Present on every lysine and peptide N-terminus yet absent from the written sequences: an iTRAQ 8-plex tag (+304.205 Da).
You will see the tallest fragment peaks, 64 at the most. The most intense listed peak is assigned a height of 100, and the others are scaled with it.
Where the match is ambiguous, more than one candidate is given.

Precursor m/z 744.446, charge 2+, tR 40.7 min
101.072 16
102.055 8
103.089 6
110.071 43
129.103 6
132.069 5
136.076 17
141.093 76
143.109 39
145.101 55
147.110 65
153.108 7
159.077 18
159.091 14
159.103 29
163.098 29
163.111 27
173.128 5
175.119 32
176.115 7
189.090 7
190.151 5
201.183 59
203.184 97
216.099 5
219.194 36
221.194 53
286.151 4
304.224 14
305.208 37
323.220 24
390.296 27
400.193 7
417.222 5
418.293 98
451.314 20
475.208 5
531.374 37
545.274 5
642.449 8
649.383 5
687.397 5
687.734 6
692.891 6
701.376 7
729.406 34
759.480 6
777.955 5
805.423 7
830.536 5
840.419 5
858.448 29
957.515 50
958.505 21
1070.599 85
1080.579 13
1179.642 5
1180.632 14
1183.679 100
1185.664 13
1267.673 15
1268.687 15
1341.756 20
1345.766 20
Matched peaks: 175.119 y1 +R, 417.222 y3 +NQ, 545.274 y4 +Q, 729.406 y6 +AL, 858.448 y7 +E, 957.515 y8 +V, 1070.599 y9 +I, 418.293 b1 +I, 531.374 b2 +I, 759.480 b4 +VE, 830.536 b5 +A, 286.151 y2-NH3, 400.193 y3-NH3, 840.419 y7-H2O, 390.296 a1, 101.072 imm(Q), 102.055 imm(E)
First choice: IIVEALQNQR
Estimated confidence: 99%
Formula: C58[13C]7H114N19[15N]O19; Share of listed intensity explained: 29%; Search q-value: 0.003; Neutral mass: 1486.877 Da; Residues the ladder does not order: N8-Q9

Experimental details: Protease: trypsin. Spectra were acquired on Q Exactive.